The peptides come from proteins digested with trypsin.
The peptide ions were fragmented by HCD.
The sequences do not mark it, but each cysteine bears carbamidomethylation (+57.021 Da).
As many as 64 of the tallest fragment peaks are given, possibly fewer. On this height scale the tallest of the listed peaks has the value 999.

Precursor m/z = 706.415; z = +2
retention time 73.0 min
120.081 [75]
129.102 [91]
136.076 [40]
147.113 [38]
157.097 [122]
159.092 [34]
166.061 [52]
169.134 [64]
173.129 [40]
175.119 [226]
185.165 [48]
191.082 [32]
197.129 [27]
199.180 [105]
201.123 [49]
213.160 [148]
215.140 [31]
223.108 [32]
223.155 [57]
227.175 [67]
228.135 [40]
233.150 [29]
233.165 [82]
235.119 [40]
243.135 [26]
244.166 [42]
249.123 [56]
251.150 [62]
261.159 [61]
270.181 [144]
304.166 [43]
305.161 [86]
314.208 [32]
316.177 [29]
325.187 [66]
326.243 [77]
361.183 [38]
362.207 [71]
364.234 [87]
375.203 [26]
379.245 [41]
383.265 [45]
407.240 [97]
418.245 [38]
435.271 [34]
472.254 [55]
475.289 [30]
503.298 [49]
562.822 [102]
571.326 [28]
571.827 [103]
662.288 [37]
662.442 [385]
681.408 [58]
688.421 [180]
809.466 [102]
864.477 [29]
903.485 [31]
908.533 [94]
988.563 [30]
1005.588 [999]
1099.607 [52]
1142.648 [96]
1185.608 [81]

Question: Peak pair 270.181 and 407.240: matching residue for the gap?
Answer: The gap is 137.059, which matches histidine (H), residue mass 137.059.

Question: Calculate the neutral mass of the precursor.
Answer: Result 1410.815 Da; calc: (m/z − 1.00728) × 2.

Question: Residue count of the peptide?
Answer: Peptide length = 11 residues.

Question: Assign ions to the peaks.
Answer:
| m/z | ion |
|---|---|
| 175.119 | y1 +R |
| 435.271 | y3 +FL |
| 681.408 | y5 +FV |
| 809.466 | y6 +Q |
| 908.533 | y7 +V |
| 1005.588 | y8 +P |
| 503.298 | y8²⁺ |
| 1142.648 | y9 +H |
| 571.827 | y9²⁺ |
| 157.097 | b1 +[Carbamyl]-L |
| 270.181 | b2 +I |
| 407.240 | b3 +H |
| 418.245 | y3-NH3 |
| 988.563 | y8-NH3 |
| 129.102 | a1 |
| 379.245 | a3 |
| 169.134 | PV-CO internal |
| 197.129 | PV internal |
| 223.155 | IH-CO internal |
| 228.135 | VQ internal |
| 233.165 | FL-CO internal |
| 235.119 | HP internal |
| 251.150 | IH internal |
| 261.159 | FL internal |
| 325.187 | PVQ internal |
| 375.203 | VQF internal |
| 472.254 | PVQF internal |
| 571.326 | PVQFV internal |
| 120.081 | Imm-F |

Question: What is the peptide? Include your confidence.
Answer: [Carbamyl]-LIHPVQFVFLR, near certain

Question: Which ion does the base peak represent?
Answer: The ion observed at m/z 1005.588 is y8. It represents the last 8 residues (PVQFVFLR), charge 1+.

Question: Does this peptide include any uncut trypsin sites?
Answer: No, none.

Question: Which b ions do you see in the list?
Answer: b1, b2 and b3.

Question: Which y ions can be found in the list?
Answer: y1, y3, y5, y6, y7, y8 and y9.